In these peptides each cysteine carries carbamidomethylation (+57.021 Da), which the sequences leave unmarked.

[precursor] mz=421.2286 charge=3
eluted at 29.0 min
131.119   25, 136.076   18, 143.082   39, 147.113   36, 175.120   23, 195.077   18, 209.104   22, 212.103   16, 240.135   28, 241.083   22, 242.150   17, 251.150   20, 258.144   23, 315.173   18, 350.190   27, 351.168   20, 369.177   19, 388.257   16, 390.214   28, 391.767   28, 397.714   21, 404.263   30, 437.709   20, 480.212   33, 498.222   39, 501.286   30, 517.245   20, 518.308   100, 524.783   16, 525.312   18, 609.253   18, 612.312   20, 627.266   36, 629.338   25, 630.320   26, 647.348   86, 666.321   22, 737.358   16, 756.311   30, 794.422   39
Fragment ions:
y1	147.11
y3	388.26
y4	525.31
y9 2+	524.78
y9 3+	350.19
b2	143.08
b8	737.36
b8 2+	369.18
b9 2+	437.71
y2-NH3	258.14
Sequences that fit:
  AAAHSDALHIQK (90%)
Order not fixed by the main ion series: H4-L8, I10-Q11
Likely co-fragmented peptide: IQEKEEEFENTRK (4+), giving b2 242.15, y3 404.26, y4 518.31, y5 647.35, y6 794.42

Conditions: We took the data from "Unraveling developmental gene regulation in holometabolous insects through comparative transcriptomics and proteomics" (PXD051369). Organism of origin: Bombyx mori. Digest: trypsin. These are HCD spectra acquired on Orbitrap Exploris 480.